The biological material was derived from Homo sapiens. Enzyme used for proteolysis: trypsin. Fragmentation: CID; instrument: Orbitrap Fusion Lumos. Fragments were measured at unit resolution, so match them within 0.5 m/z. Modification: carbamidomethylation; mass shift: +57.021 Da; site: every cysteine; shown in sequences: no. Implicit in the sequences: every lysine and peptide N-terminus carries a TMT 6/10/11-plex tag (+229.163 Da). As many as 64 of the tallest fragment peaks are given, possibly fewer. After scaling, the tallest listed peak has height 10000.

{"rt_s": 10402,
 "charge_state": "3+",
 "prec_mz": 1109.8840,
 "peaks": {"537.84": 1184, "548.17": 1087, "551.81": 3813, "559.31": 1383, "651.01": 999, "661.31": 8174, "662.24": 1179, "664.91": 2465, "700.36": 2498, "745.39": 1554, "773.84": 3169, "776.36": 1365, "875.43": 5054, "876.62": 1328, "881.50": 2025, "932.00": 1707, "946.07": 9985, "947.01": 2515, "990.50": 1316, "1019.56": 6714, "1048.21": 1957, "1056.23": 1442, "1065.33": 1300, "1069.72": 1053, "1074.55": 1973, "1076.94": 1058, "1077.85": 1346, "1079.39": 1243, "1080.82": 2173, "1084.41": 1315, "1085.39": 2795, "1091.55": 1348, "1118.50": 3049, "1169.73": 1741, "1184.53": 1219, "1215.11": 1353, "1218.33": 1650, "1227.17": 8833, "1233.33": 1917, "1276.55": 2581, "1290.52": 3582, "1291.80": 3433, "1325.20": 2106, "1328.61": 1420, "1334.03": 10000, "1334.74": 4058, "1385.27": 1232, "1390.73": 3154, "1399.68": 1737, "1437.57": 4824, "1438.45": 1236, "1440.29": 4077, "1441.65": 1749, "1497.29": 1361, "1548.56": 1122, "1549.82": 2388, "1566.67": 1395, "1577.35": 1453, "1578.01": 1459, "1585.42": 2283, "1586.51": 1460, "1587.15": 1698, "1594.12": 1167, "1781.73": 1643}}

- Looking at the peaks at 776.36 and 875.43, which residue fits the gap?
  Gap: 99.07 | Match: valine (V) | Residue mass: 99.07

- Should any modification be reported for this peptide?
  Nope.

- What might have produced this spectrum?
  * SELWKPEAFSQEFGDQDVDLVNCR (prob. 0.99)

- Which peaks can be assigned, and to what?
  548.17 (y4+) | 661.31 (y5+) | 776.36 (y6+) | 875.43 (y7+) | 990.50 (y8+) | 1118.50 (y9+) | 1290.52 (y11+) | 1437.57 (y12+) | 1566.67 (y13+) | 1781.73 (y15+) | 1065.33 (y18++) | 1291.80 (y20++) | 1385.27 (y21++) | 1441.65 (y22++) | 559.31 (b3+) | 745.39 (b4+) | 551.81 (b5++) | 1328.61 (b7+) | 664.91 (b7++) | 1399.68 (b8+) | 700.36 (b8++) | 773.84 (b9++) | 881.50 (b11++) | 946.07 (b12++) | 1019.56 (b13++) | 1048.21 (b14++) | 1169.73 (b16++) | 1227.17 (b17++) | 1276.55 (b18++) | 1334.03 (b19++) | 1390.73 (b20++) | 1440.29 (b21++) | 1577.35 (b23++) | 1325.20 (b19-H2O++) | 1497.29 (b22++ or y23-H2O++) | 662.24 (y5+ isotope) | 876.62 (y7+ isotope) | 1438.45 (y12+ isotope)

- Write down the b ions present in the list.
  b3, b4, b5, b7, b8, b9, b11, b12, b13, b14, b16, b17, b18, b19, b20, b21 and b23.